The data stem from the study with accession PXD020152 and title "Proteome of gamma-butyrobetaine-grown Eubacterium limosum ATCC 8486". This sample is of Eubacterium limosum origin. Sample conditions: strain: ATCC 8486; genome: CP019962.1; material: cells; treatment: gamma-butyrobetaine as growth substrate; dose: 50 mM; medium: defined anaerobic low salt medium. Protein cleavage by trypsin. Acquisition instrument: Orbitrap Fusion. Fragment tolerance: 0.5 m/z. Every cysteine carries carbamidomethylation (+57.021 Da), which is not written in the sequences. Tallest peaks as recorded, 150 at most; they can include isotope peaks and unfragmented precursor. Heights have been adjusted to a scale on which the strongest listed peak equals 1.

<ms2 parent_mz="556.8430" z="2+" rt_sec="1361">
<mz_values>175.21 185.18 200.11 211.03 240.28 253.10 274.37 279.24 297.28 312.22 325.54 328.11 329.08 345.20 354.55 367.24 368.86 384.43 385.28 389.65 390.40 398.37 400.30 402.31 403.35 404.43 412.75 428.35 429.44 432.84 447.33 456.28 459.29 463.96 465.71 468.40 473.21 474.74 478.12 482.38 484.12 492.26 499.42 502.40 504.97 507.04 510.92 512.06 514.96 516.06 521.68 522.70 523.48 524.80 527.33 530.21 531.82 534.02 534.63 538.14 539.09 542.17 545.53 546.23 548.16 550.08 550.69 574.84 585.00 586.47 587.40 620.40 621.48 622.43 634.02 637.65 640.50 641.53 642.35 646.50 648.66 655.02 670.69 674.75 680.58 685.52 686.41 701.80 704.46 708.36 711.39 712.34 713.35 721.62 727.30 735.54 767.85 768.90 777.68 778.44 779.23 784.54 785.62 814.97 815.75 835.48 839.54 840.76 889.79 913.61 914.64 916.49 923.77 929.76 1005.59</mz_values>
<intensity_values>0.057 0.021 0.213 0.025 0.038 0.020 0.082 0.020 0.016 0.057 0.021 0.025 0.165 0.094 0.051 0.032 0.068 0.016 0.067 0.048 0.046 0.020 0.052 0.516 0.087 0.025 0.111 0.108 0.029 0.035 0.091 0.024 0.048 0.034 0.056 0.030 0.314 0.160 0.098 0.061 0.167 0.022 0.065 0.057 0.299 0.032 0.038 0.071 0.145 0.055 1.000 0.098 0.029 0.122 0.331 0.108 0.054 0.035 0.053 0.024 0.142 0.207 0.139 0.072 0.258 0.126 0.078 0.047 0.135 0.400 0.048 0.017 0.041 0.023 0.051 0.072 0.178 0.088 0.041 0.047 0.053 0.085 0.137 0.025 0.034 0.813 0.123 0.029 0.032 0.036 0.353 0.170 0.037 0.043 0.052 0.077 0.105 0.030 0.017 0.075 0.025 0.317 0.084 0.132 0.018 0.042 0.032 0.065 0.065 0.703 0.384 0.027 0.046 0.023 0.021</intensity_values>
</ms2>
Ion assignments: 175.21 [y1 +R], 274.37 [y2 +V], 345.20 [y3 +A], 402.31 [y4 +G], 473.21 [y5 +A], 586.47 [y6 +L], 685.52 [y7 +V], 784.54 [y8 +V], 913.61 [y9 +E], 521.68 [y10++ +K], 200.11 [b2 +AK], 329.08 [b3 +E], 428.35 [b4 +V], 527.33 [b5 +V], 640.50 [b6 +L], 711.39 [b7 +A], 839.54 [b9 +GA], 456.28 [y5-NH3], 312.22 [b3-NH3], 400.30 [a4], 548.16 [p-H2O++], 403.35 [y4 M+1], 429.44 [b4 M+1], 587.40 [y6 M+1], 641.53 [b6 M+1], 686.41 [y7 M+1], 712.34 [b7 M+1], 785.62 [y8 M+1], 914.64 [y9 M+1]
Proposed peptide: AKEVVLAGAVR
P(correct): 0.99
PTMs: none
Monoisotopic mass: 1111.6713 Da
Precursor mass error: +0.1 ppm
Matched intensity: 57%
Bond coverage: 10 of 10
Protein: Acetyl-CoA acetyltransferase (B2M23_01195, A0AAC9QRC8)
Measured neutral mass: 1111.671 Da
Residues whose order the peaks leave open: none